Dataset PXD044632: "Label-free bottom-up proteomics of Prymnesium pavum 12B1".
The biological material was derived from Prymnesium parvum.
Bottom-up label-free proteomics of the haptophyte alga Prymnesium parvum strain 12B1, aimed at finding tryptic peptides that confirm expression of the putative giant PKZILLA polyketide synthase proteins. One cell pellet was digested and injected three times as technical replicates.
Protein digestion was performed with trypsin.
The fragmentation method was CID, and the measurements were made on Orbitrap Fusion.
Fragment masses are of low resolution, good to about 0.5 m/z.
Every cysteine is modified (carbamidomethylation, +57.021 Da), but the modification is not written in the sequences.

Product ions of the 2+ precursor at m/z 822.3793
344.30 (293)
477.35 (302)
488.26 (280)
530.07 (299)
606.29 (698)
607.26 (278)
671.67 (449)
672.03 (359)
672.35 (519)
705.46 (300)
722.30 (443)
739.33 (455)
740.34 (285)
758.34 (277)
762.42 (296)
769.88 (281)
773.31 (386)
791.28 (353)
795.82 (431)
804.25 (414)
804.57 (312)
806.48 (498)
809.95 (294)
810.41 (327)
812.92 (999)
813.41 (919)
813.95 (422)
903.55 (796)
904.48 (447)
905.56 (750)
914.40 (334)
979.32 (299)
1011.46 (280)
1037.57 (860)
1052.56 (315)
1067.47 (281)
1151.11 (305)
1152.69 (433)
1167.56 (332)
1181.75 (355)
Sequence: YAELDM(ox)PEFNISAK
Reliability: good
Modified residues: oxidation on M6
Error: -6.6 ppm
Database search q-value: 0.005
Neutral mass: 1642.744 Da
Residues the ladder does not order: Y1-A2, E3-L4, P7-K14
Ion assignments:
| m/z | ion |
|---|---|
| 477.35 | b4 |
| 705.46 | y12 2+ |
| 739.33 | b6 |
| 740.34 | b6 13C |
| 813.41 | precursor-H2O 2+ |
| 905.56 | y8 |
| 1052.56 | y9 |
| 1167.56 | y10 |